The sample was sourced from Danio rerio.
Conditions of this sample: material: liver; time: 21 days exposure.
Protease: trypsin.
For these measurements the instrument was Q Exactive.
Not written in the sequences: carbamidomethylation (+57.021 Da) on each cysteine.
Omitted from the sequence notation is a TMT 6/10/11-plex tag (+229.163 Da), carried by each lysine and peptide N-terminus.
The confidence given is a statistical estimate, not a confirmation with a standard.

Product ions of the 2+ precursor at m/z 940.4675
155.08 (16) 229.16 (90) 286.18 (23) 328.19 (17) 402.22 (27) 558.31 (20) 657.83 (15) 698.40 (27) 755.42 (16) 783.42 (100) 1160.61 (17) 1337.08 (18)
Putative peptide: GDVGPAGPP(ox)GENGMIGPL
Match probability: 80%
Not ruled out: GDVGPAGPPGENGM(ox)IGPL (5%); GDVGPAGP(ox)PGENGMIGPL (5%)
The doubt is over which residue is modified.
Protein: Collagen alpha-2(I) chain isoform X1 (col1a2, Q6IQX2)
Protein positions: 813-830
Organism: Danio rerio
Labelled peaks under the best match:
155.08 (16) [GP internal] 229.16 (90) [y2] 286.18 (23) [y3] 328.19 (17) [unknown] 402.22 (27) [b2] 558.31 (20) [b4] 657.83 (15) [unknown] 698.40 (27) [unknown] 755.42 (16) [unknown] 783.42 (100) [b7] 1160.61 (17) [unknown] 1337.08 (18) [unknown]